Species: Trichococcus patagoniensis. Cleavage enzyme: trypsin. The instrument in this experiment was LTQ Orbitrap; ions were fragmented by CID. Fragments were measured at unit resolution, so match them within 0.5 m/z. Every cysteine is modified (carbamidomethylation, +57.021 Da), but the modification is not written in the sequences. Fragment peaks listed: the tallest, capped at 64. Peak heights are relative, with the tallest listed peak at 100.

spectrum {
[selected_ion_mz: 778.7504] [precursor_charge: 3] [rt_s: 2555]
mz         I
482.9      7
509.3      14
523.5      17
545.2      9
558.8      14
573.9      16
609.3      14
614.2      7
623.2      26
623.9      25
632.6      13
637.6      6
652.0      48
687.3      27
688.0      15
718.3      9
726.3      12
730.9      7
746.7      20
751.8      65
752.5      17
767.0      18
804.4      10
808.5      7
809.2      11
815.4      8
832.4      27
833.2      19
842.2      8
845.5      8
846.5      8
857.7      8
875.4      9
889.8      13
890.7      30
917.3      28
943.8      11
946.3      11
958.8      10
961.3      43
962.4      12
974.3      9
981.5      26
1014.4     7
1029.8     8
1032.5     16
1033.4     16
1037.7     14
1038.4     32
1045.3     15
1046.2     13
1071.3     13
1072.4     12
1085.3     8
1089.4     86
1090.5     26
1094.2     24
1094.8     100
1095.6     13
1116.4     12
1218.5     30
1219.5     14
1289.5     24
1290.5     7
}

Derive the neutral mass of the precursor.
That works out to 2333.229 Da: (m/z − 1.00728) × 3.

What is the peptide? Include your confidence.
SAIKKFEAAVAEGAENSEELLK (almost certain, 99%)

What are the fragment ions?
718.3 (y6); 832.4 (y7); 961.3 (y8); 1032.5 (y9); 1089.4 (y10); 545.2 (y10++); 1218.5 (y11); 1289.5 (y12); 804.4 (b7); 875.4 (b8); 523.5 (b10++); 558.8 (b11++); 652.0 (b13++); 687.3 (b14++); 751.8 (b15++); 981.5 (b19++); 1038.4 (b20++); 1094.8 (b21++); 815.4 (y7-NH3); 1014.4 (y9-H2O); 962.4 (y8 M+1); 1090.5 (y10 M+1); 1219.5 (y11 M+1); 1290.5 (y12 M+1)

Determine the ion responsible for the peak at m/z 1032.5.
m/z 1032.5 is y9: the last 9 residues (AENSEELLK), charge 1+.